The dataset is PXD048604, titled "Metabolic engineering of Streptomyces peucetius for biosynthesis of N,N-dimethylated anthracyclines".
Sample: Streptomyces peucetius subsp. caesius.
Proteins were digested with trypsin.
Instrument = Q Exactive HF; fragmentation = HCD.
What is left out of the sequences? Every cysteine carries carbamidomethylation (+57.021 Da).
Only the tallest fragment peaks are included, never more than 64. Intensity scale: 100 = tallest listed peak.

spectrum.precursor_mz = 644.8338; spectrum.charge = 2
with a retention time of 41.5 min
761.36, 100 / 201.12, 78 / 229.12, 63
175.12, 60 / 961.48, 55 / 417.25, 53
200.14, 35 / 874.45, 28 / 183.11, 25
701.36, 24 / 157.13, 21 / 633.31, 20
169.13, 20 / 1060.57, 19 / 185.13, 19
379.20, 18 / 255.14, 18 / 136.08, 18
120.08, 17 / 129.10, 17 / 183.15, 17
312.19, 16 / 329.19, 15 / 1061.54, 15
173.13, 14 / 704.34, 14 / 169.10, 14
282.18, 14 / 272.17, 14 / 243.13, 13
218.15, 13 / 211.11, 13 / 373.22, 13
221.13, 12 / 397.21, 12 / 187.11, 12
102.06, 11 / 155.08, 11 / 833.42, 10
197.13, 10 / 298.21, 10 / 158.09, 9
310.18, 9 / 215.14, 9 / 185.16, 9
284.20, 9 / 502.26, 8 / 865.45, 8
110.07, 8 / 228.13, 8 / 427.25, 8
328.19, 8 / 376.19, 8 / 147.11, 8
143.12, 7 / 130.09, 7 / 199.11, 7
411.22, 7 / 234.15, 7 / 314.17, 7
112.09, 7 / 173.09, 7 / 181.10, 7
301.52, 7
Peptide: EVVSLGAMETPR
Conf.: 0.99
Formula: C54H93N15O19S
Theoretical neutral mass: 1287.6493 Da
Share of listed intensity explained: 50%
Cleavages seen: 10 of 11
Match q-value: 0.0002
Measured neutral mass: 1287.653 Da
Order not fixed by the main ion series: E1-V2
Peak assignments: {"a1": 102.06, "immonium R-NH3": 112.09, "y1-NH3": 158.09, "int VS-H2O": 169.10, "y1": 175.12, "int TP-H2O": 181.10, "int VS": 187.11, "int TP": 199.11, "a2": 201.12, "b2-H2O": 211.11, "b2": 229.12, "y2-NH3": 255.14, "y2": 272.17, "b3-H2O": 310.18, "b3": 328.19, "y3": 373.22, "b4-H2O": 397.21, "y4": 502.26, "y5": 633.31, "y6": 704.34, "y7": 761.36, "y8": 874.45, "y9": 961.48}